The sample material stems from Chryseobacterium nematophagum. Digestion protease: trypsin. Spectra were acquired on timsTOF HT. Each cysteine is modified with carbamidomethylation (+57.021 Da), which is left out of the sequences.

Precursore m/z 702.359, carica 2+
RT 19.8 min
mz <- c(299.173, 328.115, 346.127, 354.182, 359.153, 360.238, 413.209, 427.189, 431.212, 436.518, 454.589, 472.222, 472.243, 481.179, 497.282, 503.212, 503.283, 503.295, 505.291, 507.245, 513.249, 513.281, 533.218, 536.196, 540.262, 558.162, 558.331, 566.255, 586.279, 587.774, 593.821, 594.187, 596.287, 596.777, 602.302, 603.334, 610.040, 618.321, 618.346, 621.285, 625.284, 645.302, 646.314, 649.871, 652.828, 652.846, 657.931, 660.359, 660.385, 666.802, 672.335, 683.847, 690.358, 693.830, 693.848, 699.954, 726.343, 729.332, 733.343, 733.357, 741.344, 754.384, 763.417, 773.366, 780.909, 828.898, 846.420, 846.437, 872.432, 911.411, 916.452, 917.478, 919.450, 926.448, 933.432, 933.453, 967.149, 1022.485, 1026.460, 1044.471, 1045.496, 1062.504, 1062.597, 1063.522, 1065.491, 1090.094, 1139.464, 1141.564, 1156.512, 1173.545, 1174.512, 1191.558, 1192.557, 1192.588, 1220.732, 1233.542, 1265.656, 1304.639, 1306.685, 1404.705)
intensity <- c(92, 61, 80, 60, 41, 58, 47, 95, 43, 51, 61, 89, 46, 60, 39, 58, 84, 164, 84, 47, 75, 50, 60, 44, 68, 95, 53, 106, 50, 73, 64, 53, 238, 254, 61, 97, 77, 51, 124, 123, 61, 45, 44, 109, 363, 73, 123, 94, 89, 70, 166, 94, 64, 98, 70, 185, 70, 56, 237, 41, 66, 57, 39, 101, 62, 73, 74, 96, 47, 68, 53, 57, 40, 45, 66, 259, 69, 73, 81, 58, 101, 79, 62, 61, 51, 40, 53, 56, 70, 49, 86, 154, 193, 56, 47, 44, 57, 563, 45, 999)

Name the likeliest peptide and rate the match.
VIEQ[Deamidated]SIDDKNNK
Assignment confidence: 99%

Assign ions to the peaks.
- 328.115: int(EQ[Deamidated]S-H2O)
- 346.127: int(EQ[Deamidated]S)
- 472.243: int(IDDK)
- 503.295: y(4)
- 540.262: b(5)-H2O
- 587.774: y(10)-NH3²⁺
- 596.287: y(10)²⁺
- 618.321: y(5)
- 652.828: y(11)²⁺
- 693.848: precursor-NH3²⁺
- 733.343: y(6)
- 846.437: y(7)
- 916.452: y(8)-NH3
- 933.453: y(8)
- 1045.496: y(9)-NH3
- 1062.504: y(9)
- 1173.545: y(10)-H2O
- 1174.512: y(10)-NH3
- 1191.558: y(10)
- 1192.557: y(10) 13C
- 1304.639: y(11)

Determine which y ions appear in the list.
y4, y5, y6, y7, y8, y9, y10 and y11.

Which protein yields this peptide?
DUF255 domain-containing protein (D1632_07470, A0A3M7L9K7), residues 239 to 250; it is shared, with other genes numbering 1.

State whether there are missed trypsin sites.
The sequence shows 1: after K9.

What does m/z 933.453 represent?
m/z 933.453 = y(8); the last 8 residues (SIDDKNNK), charge 1+.